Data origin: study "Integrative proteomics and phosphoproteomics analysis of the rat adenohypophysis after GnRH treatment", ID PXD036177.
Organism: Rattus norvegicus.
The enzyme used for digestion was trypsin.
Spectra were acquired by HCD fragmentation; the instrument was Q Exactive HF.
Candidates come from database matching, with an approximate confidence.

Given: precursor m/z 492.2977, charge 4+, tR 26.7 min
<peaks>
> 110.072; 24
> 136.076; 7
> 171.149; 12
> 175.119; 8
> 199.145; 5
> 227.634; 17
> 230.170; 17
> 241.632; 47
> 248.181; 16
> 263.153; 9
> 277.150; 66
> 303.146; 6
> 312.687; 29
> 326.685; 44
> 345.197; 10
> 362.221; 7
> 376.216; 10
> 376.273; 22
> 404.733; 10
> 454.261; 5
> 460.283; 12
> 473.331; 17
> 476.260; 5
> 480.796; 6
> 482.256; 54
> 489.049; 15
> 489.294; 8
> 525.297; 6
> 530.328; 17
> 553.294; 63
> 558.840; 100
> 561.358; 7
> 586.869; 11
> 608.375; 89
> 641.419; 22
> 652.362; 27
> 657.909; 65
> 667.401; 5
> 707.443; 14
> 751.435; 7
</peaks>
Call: [TMT6plex]-DHAVVVGVYRPAPK[TMT6plex]
Match confidence: 99%
Calculated mass: 1965.1566 Da; Backbone bonds with an ion: 11 of 13; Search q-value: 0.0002; Stretches of unproven order: Y9-R10, P11-A12
Peaks accounted for:
110.072 → Imm-H
136.076 → Imm-Y
171.149 → internal VV-CO
199.145 → internal VV
230.170 → cleaved tag
241.632 → b2++
277.150 → b3++
326.685 → b4++
345.197 → b1+
376.216 → b5++
376.273 → y1+
454.261 → b7++
473.331 → y2+
476.260 → internal GVYR
480.796 → y6++
482.256 → b2+
525.297 → a3+
530.328 → y7++
553.294 → b3+
558.840 → y8++
608.375 → y9++
641.419 → y4+
652.362 → b4+
657.909 → y10++
707.443 → y11++
751.435 → b5+